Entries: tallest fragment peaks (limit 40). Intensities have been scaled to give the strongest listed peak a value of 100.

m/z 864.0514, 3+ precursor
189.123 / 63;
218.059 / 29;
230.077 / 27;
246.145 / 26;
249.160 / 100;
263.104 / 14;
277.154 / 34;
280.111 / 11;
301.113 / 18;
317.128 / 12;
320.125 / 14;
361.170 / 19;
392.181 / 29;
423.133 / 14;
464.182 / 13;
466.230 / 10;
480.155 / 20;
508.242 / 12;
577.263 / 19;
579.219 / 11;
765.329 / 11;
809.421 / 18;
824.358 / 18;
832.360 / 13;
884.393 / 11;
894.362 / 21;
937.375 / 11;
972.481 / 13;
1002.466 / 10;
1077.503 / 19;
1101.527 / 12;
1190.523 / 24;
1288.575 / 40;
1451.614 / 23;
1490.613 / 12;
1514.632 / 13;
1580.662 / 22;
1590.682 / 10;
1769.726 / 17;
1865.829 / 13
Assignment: YLDGQGMEYGQDRPGVVGC(cam)FDGGL
Assignment confidence: confident, 99%
Other candidates: -
Calculated mass: 2589.1264 Da
Precursor error: +2.3 ppm
Intensity explained: 64%
Cleavages seen: 12 of 23
Protein match: DUF7907 domain-containing protein (SMACR_09233, A0A8S8ZDT7)
Position in protein: 236-259
Protein's organism: Sordaria macrospora
Order not shown by the fragments: Y1-L2, G4-Q5, G6-M7, Y9-R13, P14-V16, G18-C19, G23-L24
Fragment annotation: 189.123 [y2+], 218.059 [internal GC(cam)], 230.077 [internal DGG], 246.145 [y3+], 249.160 [a2+], 263.104 [internal FD], 277.154 [b2+], 301.113 [internal DGQ], 317.128 [internal QGM], 320.125 [internal FDG], 361.170 [y4+], 392.181 [b3+], 423.133 [internal C(cam)FD], 480.155 [internal GC(cam)FD], 508.242 [y5+], 577.263 [b5+], 765.329 [b7+], 824.358 [y8+], 894.362 [b8+], 1077.503 [y11+], 1865.829 [b17+]

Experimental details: Sample source (organism): Sordaria macrospora. The sample: strain: R19027 (wild type); genotype: wild type; genome: PRJNA391581; material: mycelium; time: 7 days; medium: BMM liquid medium; method: trypsin digestion, pH 8. Proteolysis was carried out with trypsin.